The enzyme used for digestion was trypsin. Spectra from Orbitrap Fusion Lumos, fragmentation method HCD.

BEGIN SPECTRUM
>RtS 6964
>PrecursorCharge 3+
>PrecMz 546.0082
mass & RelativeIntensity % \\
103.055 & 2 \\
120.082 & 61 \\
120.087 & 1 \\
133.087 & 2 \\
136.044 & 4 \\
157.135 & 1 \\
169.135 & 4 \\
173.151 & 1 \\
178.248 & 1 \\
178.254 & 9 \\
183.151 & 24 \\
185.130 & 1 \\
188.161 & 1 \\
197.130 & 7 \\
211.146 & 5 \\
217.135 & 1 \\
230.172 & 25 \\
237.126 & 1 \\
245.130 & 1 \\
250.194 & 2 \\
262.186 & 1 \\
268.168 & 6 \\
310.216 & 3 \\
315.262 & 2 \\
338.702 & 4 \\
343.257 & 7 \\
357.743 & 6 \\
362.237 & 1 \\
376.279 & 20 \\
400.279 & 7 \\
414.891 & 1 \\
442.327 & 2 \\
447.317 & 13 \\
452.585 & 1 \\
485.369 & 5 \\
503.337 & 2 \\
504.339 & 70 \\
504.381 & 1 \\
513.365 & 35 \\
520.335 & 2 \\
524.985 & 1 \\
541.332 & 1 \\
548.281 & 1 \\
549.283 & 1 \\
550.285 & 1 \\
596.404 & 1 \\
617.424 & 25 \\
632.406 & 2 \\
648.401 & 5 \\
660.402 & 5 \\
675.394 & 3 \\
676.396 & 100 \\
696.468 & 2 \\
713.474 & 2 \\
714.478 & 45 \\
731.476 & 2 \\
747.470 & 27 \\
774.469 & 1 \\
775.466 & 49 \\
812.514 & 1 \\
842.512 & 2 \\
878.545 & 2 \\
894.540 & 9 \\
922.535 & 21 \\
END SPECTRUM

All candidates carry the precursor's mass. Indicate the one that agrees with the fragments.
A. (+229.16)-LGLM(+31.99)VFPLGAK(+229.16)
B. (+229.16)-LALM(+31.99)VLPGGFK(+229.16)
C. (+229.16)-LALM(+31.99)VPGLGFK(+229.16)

A; (+229.16)-LGLM(+31.99)VFPLGAK(+229.16). Count of matched b and y ions: 12 for A, 2 for B and 2 for C.

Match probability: 0.90
Matched peaks: 120.082 (Imm-F), 183.151 (int PL-28), 211.146 (int PL), 217.135 (int FP-28), 230.172 (tag ion), 245.130 (int FP), 268.168 (int PLG), 315.262 (a1), 343.257 (b1), 357.743 (y5^2), 376.279 (y1), 400.279 (b2), 447.317 (y2), 485.369 (a3), 504.339 (y3), 513.365 (b3), 617.424 (y4), 648.401 (a4), 676.396 (b4), 714.478 (y5), 747.470 (a5), 775.466 (b5), 894.540 (a6), 922.535 (b6)